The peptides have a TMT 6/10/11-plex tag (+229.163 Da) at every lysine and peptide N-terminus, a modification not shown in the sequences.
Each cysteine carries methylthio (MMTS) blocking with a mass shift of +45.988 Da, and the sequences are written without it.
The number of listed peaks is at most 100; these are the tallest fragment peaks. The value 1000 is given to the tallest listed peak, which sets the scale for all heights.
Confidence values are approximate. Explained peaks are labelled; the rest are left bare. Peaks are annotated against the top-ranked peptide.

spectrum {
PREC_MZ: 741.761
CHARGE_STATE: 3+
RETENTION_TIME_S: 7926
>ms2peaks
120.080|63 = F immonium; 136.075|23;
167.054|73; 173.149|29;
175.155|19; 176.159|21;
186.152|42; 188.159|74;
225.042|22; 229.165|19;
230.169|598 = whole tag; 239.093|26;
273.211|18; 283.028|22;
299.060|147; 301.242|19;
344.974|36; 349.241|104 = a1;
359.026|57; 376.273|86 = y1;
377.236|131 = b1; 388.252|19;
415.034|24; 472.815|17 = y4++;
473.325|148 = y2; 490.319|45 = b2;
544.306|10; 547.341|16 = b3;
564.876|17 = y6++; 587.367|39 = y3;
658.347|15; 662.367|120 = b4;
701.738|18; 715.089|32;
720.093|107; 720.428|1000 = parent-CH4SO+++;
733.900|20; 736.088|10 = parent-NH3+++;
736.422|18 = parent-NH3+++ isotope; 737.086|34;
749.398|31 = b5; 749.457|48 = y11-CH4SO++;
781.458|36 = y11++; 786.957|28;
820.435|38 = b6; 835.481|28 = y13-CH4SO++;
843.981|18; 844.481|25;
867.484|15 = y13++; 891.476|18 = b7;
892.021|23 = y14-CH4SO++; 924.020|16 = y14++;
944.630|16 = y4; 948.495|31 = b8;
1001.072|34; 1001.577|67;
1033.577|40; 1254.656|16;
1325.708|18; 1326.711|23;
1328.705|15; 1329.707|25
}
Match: FLGDSAAGM[Oxidation]AIKNPK [99%]
Explained intensity: 69%; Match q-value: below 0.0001; Measured neutral mass: 2222.261 Da

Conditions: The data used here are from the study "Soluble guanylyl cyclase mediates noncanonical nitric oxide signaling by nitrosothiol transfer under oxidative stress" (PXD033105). The study covers Mus musculus and Rattus norvegicus. The proteins underwent trypsin digestion. Note that the instrument was Q Exactive HF.